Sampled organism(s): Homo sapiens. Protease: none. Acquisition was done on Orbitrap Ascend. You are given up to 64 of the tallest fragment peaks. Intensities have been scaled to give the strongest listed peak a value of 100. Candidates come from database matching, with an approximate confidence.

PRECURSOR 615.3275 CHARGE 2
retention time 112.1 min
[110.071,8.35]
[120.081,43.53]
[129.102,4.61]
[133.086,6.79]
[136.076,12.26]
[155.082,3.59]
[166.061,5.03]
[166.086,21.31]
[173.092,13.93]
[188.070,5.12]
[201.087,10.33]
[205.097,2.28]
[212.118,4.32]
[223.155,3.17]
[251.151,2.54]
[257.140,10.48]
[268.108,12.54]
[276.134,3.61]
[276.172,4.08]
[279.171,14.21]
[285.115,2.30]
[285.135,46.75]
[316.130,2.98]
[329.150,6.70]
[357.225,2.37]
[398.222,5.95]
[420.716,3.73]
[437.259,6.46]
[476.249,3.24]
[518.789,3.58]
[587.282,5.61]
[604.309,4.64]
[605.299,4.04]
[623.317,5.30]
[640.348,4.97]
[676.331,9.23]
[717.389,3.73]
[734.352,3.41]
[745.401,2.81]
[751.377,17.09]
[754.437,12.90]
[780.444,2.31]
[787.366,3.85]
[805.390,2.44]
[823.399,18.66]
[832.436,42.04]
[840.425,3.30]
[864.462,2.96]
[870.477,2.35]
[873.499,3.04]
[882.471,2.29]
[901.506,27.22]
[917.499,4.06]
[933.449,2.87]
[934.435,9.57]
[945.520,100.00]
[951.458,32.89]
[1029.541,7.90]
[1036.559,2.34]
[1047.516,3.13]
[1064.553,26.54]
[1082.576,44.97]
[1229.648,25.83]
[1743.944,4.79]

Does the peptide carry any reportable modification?
No modification to report.

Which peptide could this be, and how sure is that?
FHISRLFYF
Confidence: 0.99
Close rivals: nothing close

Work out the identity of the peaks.
110.071 [H immonium]; 120.081 [F immonium]; 136.076 [Y immonium]; 166.086 [y1]; 223.155 [int(HI-CO)]; 251.151 [int(HI)]; 257.140 [a2]; 285.135 [b2]; 329.150 [y2]; 357.225 [int(ISR)]; 398.222 [b3]; 745.401 [y5]; 754.437 [b6]; 832.436 [y6]; 901.506 [b7]; 945.520 [y7]; 1082.576 [y8]; 1229.648 [prec]
Further peaks fit a co-eluting peptide: AEFKEAFQLF [z=2] - 201.087 [b2]; 279.171 [y2]; 476.249 [b4]; 676.331 [b6]; 823.399 [b7]; 882.471 [y7]; 951.458 [b8]; 1029.541 [y8]